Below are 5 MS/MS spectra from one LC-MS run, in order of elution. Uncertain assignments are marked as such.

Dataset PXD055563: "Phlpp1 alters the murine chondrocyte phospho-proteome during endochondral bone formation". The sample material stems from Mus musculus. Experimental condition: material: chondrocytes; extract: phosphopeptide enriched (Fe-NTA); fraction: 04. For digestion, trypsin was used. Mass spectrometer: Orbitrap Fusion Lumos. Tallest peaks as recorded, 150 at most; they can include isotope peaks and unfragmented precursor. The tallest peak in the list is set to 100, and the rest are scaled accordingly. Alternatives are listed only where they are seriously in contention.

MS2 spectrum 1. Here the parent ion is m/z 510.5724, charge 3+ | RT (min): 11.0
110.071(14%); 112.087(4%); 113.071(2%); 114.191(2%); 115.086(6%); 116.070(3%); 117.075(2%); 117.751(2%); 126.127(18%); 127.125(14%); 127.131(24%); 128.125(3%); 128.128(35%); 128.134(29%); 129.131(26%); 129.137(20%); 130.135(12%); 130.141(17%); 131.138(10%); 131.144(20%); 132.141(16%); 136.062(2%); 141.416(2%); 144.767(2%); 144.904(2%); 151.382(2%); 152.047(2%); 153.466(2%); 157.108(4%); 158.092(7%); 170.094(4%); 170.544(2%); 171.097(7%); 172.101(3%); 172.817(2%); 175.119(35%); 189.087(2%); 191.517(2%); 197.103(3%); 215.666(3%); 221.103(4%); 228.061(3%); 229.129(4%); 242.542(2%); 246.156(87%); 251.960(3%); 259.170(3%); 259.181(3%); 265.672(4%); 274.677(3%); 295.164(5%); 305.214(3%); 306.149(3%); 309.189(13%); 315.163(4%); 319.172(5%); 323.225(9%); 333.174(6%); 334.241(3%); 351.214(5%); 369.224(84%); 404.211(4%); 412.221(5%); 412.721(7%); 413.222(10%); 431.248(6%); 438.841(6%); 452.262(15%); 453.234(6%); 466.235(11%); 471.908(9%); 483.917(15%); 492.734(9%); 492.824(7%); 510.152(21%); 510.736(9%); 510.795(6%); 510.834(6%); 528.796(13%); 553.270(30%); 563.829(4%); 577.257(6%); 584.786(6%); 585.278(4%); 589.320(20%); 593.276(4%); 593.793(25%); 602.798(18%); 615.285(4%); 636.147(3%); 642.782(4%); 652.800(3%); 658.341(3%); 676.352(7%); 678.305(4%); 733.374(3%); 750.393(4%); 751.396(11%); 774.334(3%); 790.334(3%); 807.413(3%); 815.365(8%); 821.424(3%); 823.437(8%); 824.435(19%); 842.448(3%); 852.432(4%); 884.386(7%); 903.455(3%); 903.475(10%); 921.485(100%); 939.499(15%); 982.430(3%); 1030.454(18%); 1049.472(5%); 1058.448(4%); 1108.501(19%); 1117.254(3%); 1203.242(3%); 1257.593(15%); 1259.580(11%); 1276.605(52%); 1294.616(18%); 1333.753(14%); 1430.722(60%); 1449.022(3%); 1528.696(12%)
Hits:
#1 [TMTpro]-SRS[Phospho]HTSEDAR, probability 50%
#2 [TMTpro]-S[Phospho]RSHTSEDAR, probability 50%
Taxon: Mus musculus
Fragment ions for the first candidate:
| m/z | ion |
|---|---|
| 246.156 | y2 |
| 175.119 | y1 |
| 128.128 | tag reporter |
| 128.134 | tag reporter |
| 129.131 | tag reporter |
| 593.793 | b8-H3PO4^2+ |
| 127.131 | tag reporter |
| 131.144 | tag reporter |
| 129.137 | tag reporter |
| 126.127 | tag reporter |
| 130.141 | tag reporter |
| 132.141 | tag reporter |
| 110.071 | imm H |
| 127.125 | tag reporter |
| 309.189 | b3-H3PO4^2+ |
| 130.135 | tag reporter |
| 131.138 | tag reporter |
| 815.365 | y7 |
| 158.092 | y1-NH3 |
| 884.386 | y8-H3PO4 |
| 577.257 | y5 |
| 229.129 | y2-NH3 |
| 642.782 | b8^2+ |
| 112.087 | imm R-NH3 |
| 157.108 | y1-H2O |
| 678.305 | y6 |
| 265.672 | b2-H2O^2+ |
| 274.677 | b2^2+ |
| 305.214 | cleaved tag |
| 128.125 | tag reporter |

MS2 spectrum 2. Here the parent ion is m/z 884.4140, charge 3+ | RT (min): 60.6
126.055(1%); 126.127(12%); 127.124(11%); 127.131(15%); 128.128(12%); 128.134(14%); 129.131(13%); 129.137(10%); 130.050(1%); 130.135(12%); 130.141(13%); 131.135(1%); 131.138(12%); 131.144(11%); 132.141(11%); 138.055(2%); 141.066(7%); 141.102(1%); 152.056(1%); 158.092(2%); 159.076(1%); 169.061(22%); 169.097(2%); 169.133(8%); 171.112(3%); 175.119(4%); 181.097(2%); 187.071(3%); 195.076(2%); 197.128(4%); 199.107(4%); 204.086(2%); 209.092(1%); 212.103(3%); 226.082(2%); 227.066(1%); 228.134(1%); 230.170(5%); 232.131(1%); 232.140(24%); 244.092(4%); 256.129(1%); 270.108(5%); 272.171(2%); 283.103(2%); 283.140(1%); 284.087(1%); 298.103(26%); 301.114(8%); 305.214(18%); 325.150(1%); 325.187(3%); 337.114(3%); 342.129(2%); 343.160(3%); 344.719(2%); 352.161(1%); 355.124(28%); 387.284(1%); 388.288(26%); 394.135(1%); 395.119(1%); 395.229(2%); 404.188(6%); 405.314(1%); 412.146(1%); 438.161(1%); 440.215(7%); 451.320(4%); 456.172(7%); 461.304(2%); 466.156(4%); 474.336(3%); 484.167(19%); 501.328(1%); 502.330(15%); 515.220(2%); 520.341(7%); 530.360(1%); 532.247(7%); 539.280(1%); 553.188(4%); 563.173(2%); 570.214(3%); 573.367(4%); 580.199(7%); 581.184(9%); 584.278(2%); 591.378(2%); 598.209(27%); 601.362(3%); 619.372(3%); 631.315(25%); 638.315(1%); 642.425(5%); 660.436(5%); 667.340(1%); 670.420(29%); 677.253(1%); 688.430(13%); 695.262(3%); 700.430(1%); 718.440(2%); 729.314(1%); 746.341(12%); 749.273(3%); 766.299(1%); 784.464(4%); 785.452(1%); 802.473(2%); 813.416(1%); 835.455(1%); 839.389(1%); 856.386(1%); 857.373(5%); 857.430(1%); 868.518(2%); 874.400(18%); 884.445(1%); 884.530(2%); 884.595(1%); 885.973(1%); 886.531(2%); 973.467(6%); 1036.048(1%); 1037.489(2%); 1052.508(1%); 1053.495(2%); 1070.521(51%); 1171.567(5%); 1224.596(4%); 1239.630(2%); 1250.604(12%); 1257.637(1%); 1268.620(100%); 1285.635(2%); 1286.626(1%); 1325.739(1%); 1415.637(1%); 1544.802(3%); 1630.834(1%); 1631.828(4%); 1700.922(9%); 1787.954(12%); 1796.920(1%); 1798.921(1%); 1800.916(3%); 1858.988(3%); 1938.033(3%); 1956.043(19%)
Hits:
#1 [Acetyl]-S[Phospho]GEGENPASK[TMTpro]PTPVQDVQGDGR, probability 99%
Molecular formula: C100[13C]7H173N30[15N]2O44P
Precursor mass error: +0.2 ppm
Taxon: Mus musculus
Fragment ions:
| m/z | ion |
|---|---|
| 1268.620 | y12 |
| 1070.521 | y10 |
| 355.124 | b4-H3PO4 |
| 598.209 | b6-H3PO4 |
| 298.103 | b3-H3PO4 |
| 631.315 | y6 |
| 232.140 | y2 |
| 169.061 | b2-H3PO4 |
| 1956.043 | y16 |
| 484.167 | b5-H3PO4 |
| 305.214 | cleaved tag |
| 874.400 | y8 |
| 502.330 | SK[TMTpro]-H2O internal |
| 127.131 | tag reporter |
| 128.134 | tag reporter |
| 130.141 | tag reporter |
| 129.131 | tag reporter |
| 688.430 | PASK[TMTpro] internal |
| 130.135 | tag reporter |
| 126.127 | tag reporter |
| 1250.604 | y12-H2O |
| 746.341 | y7 |
| 131.138 | tag reporter |
| 1787.954 | y14 |
| 128.128 | tag reporter |
| 131.144 | tag reporter |
| 132.141 | tag reporter |
| 127.124 | tag reporter |
| 129.137 | tag reporter |
| 1700.922 | y13 |
| 169.133 | PV-CO internal |
| 301.114 | GEN internal |
| 532.247 | y5 |
| 440.215 | PVQD internal |
| 520.341 | SK[TMTpro] internal |
| 141.066 | AS-H2O internal |
| 404.188 | y4 |
| 973.467 | y9 |
| 857.373 | y8-NH3 |
| 1171.567 | y11 |
| 175.119 | y1 |
| 244.092 | EN internal |
| 199.107 | PT internal |
| 197.128 | PV internal |
| 573.367 | ASK[TMTpro]-H2O internal |
| 212.103 | NP internal |
| 695.262 | b7-H3PO4 |
| 1858.988 | y15 |
| 325.187 | PVQ internal |
| 187.071 | GE internal |
| 1938.033 | y16-H2O |
| 171.112 | PT-CO internal |
| 343.160 | VQD internal |
| 515.220 | y5-NH3 |
| 886.531 | PASK[TMTpro]PT internal |
| 1053.495 | y10-NH3 |
| 591.378 | ASK[TMTpro] internal |
| 1285.635 | b10-H3PO4 |
| 181.097 | PT-H2O internal |
| 226.082 | EN-H2O internal |
| 283.103 | GEN-H2O internal |
| 169.097 | PA internal |
| 395.229 | PTPV internal |
| 158.092 | y1-NH3 |
| 718.440 | SK[TMTpro]PT internal |
| 667.340 | PVQDVQ internal |
| 539.280 | PVQDV internal |
| 256.129 | PAS internal |
| 530.360 | K[TMTpro]P internal |
| 766.299 | b8-H3PO4 |
| 638.315 | PTPVQD internal |
| 141.102 | PA-CO internal |
| 159.076 | AS internal |
| 856.386 | y8-H2O |
| 1052.508 | y10-H2O |
| 228.134 | VQ internal |
| 283.140 | NPA internal |
| 729.314 | y7-NH3 |
| 131.135 | tag reporter |

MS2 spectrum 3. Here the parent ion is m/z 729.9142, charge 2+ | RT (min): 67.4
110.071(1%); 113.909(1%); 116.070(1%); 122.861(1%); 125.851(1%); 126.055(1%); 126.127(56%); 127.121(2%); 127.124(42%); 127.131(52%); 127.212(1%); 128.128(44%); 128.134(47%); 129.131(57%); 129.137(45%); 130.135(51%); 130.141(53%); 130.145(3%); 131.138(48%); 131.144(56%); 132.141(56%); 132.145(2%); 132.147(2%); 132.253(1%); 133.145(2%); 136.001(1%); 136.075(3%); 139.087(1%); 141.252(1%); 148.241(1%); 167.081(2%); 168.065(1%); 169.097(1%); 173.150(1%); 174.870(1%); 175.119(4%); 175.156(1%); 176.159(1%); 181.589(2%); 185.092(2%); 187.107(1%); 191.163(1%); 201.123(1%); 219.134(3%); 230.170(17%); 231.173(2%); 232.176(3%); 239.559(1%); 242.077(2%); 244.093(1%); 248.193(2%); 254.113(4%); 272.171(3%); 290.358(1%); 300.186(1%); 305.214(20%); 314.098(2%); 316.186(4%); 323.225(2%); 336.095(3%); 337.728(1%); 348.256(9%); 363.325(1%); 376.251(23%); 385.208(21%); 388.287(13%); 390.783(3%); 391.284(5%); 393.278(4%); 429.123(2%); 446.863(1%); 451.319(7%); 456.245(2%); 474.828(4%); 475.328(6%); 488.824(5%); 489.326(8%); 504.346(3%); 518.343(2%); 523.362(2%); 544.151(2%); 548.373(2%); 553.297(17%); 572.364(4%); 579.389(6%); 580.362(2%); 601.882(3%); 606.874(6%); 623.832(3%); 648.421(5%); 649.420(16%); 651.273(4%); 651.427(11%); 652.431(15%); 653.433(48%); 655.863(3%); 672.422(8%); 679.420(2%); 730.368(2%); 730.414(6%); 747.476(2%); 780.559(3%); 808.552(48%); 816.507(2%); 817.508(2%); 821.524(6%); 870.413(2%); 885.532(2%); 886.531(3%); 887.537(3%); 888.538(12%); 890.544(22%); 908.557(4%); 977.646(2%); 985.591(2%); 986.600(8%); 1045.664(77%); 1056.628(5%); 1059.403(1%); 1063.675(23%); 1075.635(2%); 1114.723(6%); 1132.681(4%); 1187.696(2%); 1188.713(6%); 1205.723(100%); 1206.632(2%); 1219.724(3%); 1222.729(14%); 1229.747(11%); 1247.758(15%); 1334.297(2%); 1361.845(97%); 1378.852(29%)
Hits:
#1 [TMTpro]-AK[TMTpro]PAS[Phospho]PSL, probability 85%
#2 [TMTpro]-AK[TMTpro]PASPS[Phospho]L, probability 15%
Molecular formula: C50[13C]14H110N11[15N]4O20P
Precursor mass error: -0.1 ppm
Taxon: Mus musculus
Fragment ions for the first candidate:
| m/z | ion |
|---|---|
| 1045.664 | b5-H3PO4 |
| 129.131 | tag reporter |
| 126.127 | tag reporter |
| 131.144 | tag reporter |
| 132.141 | tag reporter |
| 130.141 | tag reporter |
| 127.131 | tag reporter |
| 130.135 | tag reporter |
| 808.552 | b2 |
| 131.138 | tag reporter |
| 128.134 | tag reporter |
| 129.137 | tag reporter |
| 128.128 | tag reporter |
| 127.124 | tag reporter |
| 376.251 | b1 |
| 385.208 | y4-H3PO4 |
| 305.214 | cleaved tag |
| 553.297 | y6-H3PO4 |
| 1229.747 | b7-H3PO4 |
| 348.256 | a1 |
| 488.824 | b4^2+ |
| 651.273 | y6 |
| 316.186 | y3 |
| 336.095 | PAS[Phospho] internal |
| 130.145 | tag reporter |
| 219.134 | y2 |
| 780.559 | a2 |
| 985.591 | y7-H3PO4 |
| 133.145 | tag reporter |
| 456.245 | y5-H3PO4 |
| 132.147 | tag reporter |
| 132.145 | tag reporter |
| 127.121 | tag reporter |
| 201.123 | y2-H2O |

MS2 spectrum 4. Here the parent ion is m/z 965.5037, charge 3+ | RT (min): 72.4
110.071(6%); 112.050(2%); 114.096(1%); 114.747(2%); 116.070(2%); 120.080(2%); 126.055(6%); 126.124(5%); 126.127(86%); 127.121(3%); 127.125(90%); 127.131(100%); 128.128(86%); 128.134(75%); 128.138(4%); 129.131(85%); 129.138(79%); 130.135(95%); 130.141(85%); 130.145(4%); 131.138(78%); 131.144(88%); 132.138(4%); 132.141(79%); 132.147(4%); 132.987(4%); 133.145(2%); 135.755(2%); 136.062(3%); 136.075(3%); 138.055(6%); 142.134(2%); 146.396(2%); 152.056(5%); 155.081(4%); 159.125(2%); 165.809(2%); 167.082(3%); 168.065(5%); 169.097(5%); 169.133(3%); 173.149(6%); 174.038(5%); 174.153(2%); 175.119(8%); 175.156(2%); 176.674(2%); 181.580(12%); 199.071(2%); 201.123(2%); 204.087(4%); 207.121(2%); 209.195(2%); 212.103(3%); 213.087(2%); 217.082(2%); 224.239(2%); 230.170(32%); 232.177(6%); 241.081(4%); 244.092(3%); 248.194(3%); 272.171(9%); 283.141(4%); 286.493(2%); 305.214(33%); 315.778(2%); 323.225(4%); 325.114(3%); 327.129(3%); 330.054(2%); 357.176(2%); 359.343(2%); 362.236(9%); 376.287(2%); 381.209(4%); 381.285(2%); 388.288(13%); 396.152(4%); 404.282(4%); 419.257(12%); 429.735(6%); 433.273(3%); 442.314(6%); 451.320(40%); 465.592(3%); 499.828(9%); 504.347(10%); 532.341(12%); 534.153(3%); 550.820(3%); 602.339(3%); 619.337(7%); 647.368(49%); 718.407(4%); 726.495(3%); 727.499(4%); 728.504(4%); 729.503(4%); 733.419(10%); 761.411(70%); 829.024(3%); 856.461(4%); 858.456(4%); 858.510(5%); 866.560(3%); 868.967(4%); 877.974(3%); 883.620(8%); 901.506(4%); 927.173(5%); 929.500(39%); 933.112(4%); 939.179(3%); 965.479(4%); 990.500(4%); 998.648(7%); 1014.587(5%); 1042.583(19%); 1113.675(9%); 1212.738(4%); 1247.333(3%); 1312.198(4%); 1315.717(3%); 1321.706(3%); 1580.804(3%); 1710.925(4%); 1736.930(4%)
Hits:
#1 [TMTpro]-GGIDNPAITS[Phospho]DQEVDDK[TMTpro]K[TMTpro], probability 70%
#2 [TMTpro]-GGIDNPAIT[Phospho]SDQEVDDK[TMTpro]K[TMTpro], probability 25%
Taxon: Mus musculus
Fragment ions for the first candidate:
| m/z | ion |
|---|---|
| 127.131 | tag reporter |
| 130.135 | tag reporter |
| 127.125 | tag reporter |
| 131.144 | tag reporter |
| 128.128 | tag reporter |
| 126.127 | tag reporter |
| 129.131 | tag reporter |
| 130.141 | tag reporter |
| 129.138 | tag reporter |
| 132.141 | tag reporter |
| 131.138 | tag reporter |
| 128.134 | tag reporter |
| 761.411 | b5 |
| 647.368 | b4 |
| 451.320 | y1 |
| 929.500 | b7 |
| 305.214 | cleaved tag |
| 1042.583 | b8 |
| 419.257 | b2 |
| 532.341 | b3 |
| 733.419 | a5 |
| 504.347 | a3 |
| 1113.675 | y4 |
| 499.828 | y3^2+ |
| 362.236 | b1 |
| 883.620 | y2 |
| 998.648 | y3 |
| 442.314 | y2^2+ |
| 1014.587 | a8 |
| 169.097 | PA internal |
| 126.124 | tag reporter |
| 128.138 | tag reporter |
| 858.456 | b6 |
| 132.138 | tag reporter |
| 901.506 | a7 |
| 1212.738 | y5 |
| 132.147 | tag reporter |
| 130.145 | tag reporter |
| 283.141 | NPA internal |
| 212.103 | NP internal |
| 244.092 | DQ internal |
| 127.121 | tag reporter |
| 327.129 | DNP internal |
| 877.974 | y10-H3PO4^2+ |
| 133.145 | tag reporter |
| 357.176 | QEV internal |

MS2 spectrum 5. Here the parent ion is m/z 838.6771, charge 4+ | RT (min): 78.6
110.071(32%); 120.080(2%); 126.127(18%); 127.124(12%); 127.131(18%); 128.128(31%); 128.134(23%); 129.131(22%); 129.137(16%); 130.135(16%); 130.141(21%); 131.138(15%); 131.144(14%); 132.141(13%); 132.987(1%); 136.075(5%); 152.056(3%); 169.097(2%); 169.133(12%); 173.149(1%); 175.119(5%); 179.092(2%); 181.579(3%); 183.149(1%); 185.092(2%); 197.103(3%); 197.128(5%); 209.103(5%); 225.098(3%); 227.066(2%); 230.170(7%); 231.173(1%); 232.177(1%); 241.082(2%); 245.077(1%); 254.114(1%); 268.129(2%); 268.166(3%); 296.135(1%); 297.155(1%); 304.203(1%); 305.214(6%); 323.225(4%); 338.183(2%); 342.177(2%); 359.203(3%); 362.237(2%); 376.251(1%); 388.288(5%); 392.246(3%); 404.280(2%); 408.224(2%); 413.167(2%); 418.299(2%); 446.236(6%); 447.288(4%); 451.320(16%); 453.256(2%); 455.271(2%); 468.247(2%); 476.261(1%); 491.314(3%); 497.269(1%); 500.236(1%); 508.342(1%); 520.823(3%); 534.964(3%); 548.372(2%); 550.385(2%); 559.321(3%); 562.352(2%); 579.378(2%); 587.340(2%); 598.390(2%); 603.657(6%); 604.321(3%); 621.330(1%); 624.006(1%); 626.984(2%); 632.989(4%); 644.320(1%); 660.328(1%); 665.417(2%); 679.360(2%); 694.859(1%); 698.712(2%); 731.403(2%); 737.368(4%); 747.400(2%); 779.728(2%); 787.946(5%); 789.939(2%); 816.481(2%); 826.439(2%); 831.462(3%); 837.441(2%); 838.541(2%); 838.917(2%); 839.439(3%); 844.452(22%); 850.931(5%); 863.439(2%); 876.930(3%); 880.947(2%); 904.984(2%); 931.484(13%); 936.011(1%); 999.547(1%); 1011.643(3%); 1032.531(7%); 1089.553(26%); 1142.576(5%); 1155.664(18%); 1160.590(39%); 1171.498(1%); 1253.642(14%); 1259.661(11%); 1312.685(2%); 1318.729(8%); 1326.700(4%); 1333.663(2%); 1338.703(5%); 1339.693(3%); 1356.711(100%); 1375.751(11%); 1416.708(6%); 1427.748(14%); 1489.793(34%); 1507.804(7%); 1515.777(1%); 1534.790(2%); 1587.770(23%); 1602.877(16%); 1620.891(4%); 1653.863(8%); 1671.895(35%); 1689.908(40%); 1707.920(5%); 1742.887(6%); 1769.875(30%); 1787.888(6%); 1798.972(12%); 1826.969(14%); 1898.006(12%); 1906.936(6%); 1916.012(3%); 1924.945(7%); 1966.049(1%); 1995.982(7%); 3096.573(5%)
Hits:
#1 [TMTpro]-SK[TMTpro]S[Phospho]FDYGNLSHAPVAGTSPSTLSPSR, probability 90%
#2 [TMTpro]-S[Phospho]K[TMTpro]SFDYGNLSHAPVAGTSPSTLSPSR, probability 10%
Molecular formula: C131[13C]14H230N35[15N]4O49P
Precursor mass error: -0.0 ppm
Taxon: Mus musculus
Fragment ions for the first candidate:
| m/z | ion |
|---|---|
| 1356.711 | y14 |
| 1689.908 | b10-H3PO4 |
| 1160.590 | y12 |
| 1489.793 | b8-H3PO4 |
| 110.071 | imm H |
| 128.128 | tag reporter |
| 1769.875 | b10-H2O |
| 1089.553 | y11 |
| 1587.770 | b8 |
| 128.134 | tag reporter |
| 129.131 | tag reporter |
| 844.452 | y8 |
| 130.141 | tag reporter |
| 1155.664 | b5-H3PO4 |
| 126.127 | tag reporter |
| 127.131 | tag reporter |
| 130.135 | tag reporter |
| 129.137 | tag reporter |
| 1602.877 | b9-H3PO4 |
| 131.138 | tag reporter |
| 1427.748 | y15 |
| 1826.969 | b11-H3PO4 |
| 131.144 | tag reporter |
| 1253.642 | b5 |
| 931.484 | y9 |
| 132.141 | tag reporter |
| 169.133 | PV-CO internal |
| 1898.006 | b12-H3PO4 |
| 127.124 | tag reporter |
| 1375.751 | b7-H3PO4 |
| 1259.661 | y13 |
| 1318.729 | b6-H3PO4 |
| 1032.531 | y10 |
| 1995.982 | b12 |
| 1924.945 | b11 |
| 1787.888 | b10 |
| 305.214 | cleaved tag |
| 446.236 | y4 |
| 1906.936 | b11-H2O |
| 1416.708 | b6 |
| 850.931 | b9^2+ |
| 1142.576 | y12-H2O |
| 136.075 | imm Y |
| 175.119 | y1 |
| 1338.703 | y14-H2O |
| 197.128 | PV internal |
| 209.103 | HA internal |
| 447.288 | b3-H3PO4^2+ |
| 737.368 | b7^2+ |
| 268.166 | APV internal |
| 392.246 | b1 |
| 197.103 | SH-CO internal |
| 359.203 | y3 |
| 559.321 | y5 |
| 520.823 | b4-H3PO4^2+ |
| 225.098 | SH internal |
| 342.177 | y3-NH3 |
| 747.400 | y7 |
| 169.097 | AP internal |
| 185.092 | SP internal |
| 120.080 | imm F |
| 338.183 | LSH internal |
| 296.135 | SHA internal |
| 621.330 | y13-H2O^2+ |